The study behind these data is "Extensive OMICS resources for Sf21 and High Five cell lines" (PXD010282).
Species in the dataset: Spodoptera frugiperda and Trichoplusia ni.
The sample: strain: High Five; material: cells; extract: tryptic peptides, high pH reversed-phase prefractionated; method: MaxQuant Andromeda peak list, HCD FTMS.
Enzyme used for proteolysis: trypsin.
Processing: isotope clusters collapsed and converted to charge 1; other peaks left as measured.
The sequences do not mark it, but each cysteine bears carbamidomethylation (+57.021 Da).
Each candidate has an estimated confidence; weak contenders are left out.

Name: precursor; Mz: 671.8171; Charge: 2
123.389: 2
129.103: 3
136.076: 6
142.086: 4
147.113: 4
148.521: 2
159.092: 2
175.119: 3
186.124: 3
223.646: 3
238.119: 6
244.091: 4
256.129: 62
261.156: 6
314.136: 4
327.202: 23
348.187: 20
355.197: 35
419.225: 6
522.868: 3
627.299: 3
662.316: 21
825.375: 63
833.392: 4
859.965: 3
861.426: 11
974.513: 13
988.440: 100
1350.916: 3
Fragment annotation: 129.103 y1-H2O, 136.076 imm Y, 142.086 b1, 147.113 y1, 186.124 y2-H2O, 238.119 b2-H2O, 244.091 internal-NE, 256.129 b2, 261.156 y3, 327.202 a3, 348.187 y4, 355.197 b3, 419.225 y5, 662.316 y7, 825.375 y8, 988.440 y9
Sequence: [Formyl]-INVYYNEASGGK (high, 85%)
Modifications: formylation on the N-terminus
Mass error: -0.3 ppm
Explained intensity: 87%
Cleavages seen: 9 of 11
Measured neutral mass: 1341.620 Da
Stretches of unproven order: N6-E7